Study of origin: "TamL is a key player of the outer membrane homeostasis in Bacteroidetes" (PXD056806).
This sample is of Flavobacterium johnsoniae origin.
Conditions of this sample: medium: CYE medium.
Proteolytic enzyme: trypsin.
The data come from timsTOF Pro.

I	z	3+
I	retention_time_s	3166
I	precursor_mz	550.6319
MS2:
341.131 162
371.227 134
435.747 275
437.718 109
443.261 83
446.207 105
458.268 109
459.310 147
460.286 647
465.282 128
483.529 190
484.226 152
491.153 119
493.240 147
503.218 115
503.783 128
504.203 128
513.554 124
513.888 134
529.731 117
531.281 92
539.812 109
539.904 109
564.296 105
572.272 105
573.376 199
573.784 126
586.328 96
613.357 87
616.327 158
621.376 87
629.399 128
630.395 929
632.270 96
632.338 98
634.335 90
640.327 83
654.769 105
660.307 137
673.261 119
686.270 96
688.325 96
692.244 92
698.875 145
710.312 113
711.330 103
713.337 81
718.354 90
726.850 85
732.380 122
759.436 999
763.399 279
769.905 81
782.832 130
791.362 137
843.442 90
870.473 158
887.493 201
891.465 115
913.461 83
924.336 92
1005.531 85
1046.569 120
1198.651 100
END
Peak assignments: 460.286 -> y4 | 573.376 -> y5 | 630.395 -> y6 | 759.436 -> y7 | 887.493 -> y8 | 640.327 -> y12^2+ | 371.227 -> b3 | 458.268 -> b4 | 616.327 -> b6 | 763.399 -> b7 | 891.465 -> b8 | 443.261 -> y4-17 | 613.357 -> y6-17 | 870.473 -> y8-17 | 437.718 -> b8-17^2+
Proposed sequence: IKESASFQEGLATLR (confidence 0.99)
Molecular formula: C72H120N20O24; Error: -2.8 ppm; Matched intensity: 43%; Observed mass: 1648.874 Da